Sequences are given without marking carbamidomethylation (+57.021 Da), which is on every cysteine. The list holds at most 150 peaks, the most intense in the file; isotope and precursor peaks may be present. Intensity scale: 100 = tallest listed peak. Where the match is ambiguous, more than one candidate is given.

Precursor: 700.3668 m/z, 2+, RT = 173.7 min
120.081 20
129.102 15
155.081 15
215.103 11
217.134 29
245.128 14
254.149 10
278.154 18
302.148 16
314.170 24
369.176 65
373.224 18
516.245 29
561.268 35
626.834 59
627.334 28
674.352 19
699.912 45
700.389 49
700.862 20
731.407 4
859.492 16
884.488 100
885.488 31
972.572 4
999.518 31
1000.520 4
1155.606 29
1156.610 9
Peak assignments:
884.488  y8+
369.176  internal PGVD
626.834  y12++
561.268  y5+
885.488  y8+ iso1
999.518  y9+
1155.606  y11+
217.134  a2+
516.245  b5+
627.334  y12++ iso1
120.081  imm F
674.352  y6+
278.154  y2+
302.148  b3+
155.081  internal PG
129.102  y1-H2O+
245.128  b2+
215.103  internal VD
254.149  internal PGV
1156.610  y11+ iso1
1000.520  y9+ iso1
Peptide call: FPGVDPILGPEMK
Match confidence: 99%
Molecular formula: C65H102N14O18S
Calculated monoisotopic mass: 1398.7217 Da
Mass error: -1.9 ppm
Matched intensity: 77%
Bonds covered: 8 of 12
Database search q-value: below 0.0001
Protein match: Carbamoyl phosphate synthase large chain (carB, Q88DU6)
Neutral mass: 1398.719 Da
Order not fixed by the main ion series: P6-I7, G9-E11, M12-K13

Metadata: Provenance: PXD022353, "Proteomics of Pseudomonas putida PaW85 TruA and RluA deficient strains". Taxonomy: Pseudomonas putida KT2440. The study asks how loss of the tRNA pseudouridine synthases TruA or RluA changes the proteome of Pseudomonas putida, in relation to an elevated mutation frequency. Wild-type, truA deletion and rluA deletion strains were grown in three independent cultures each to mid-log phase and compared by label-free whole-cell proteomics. Sample conditions: strain: PaW85 (KT2440 isogenic); material: whole cells; genotype: truA deletion; medium: M9 glucose + casamino acids; time: mid-log phase. Digestion was done with trypsin. MS/MS acquired on LTQ Orbitrap XL.